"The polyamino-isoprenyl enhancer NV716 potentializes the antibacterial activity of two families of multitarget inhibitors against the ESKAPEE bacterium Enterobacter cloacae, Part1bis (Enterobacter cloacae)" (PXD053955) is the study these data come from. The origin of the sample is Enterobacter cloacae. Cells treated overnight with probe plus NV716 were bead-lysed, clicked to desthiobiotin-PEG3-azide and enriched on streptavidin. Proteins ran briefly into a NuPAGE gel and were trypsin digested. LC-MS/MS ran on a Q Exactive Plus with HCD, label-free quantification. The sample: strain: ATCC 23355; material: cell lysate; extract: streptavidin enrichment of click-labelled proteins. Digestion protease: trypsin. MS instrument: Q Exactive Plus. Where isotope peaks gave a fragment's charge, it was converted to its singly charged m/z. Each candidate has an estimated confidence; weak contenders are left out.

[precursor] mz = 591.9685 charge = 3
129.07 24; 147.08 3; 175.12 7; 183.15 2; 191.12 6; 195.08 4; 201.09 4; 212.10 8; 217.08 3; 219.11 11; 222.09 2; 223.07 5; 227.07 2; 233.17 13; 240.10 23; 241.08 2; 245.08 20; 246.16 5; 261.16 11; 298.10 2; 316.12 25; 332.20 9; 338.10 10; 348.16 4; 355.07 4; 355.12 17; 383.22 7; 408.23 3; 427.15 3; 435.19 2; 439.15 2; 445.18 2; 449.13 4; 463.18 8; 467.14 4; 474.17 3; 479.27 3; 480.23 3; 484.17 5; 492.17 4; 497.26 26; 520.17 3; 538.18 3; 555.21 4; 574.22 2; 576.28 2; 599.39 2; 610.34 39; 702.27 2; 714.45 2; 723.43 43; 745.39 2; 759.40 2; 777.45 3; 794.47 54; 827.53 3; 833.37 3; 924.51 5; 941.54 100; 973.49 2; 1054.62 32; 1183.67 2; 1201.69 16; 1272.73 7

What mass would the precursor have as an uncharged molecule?
Mass (neutral) 1772.884 Da, computed as (m/z − 1.00728) × 3.

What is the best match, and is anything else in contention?
EQDEAFIFALLNHAR, firm, 99%

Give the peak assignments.
175.12 -> y1, 191.12 -> int(AF-28), 201.09 -> int(EA), 217.08 -> int(DE-28), 219.11 -> int(AF), 227.07 -> int(DE-18), 233.17 -> int(FI-28), 240.10 -> b2-18, 241.08 -> b2-17, 245.08 -> int(DE), 246.16 -> y2, 261.16 -> int(FI), 298.10 -> int(DEA-18), 316.12 -> int(DEA), 332.20 -> int(AFI), 348.16 -> int(EAF), 355.12 -> b3-18, 383.22 -> y3, 408.23 -> int(FIF), 463.18 -> int(DEAF), 479.27 -> int(AFIF), 480.23 -> y4-17, 484.17 -> b4-18, 497.26 -> y4, 555.21 -> b5-18, 610.34 -> y5, 723.43 -> y6, 794.47 -> y7, 833.37 -> b7, 924.51 -> y8-17, 941.54 -> y8, 1054.62 -> y9, 1201.69 -> y10, 1272.73 -> y11

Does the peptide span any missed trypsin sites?
Count: 0.

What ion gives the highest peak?
mz=941.54; ion=y8; description=the last 8 residues (FALLNHAR), charge 1+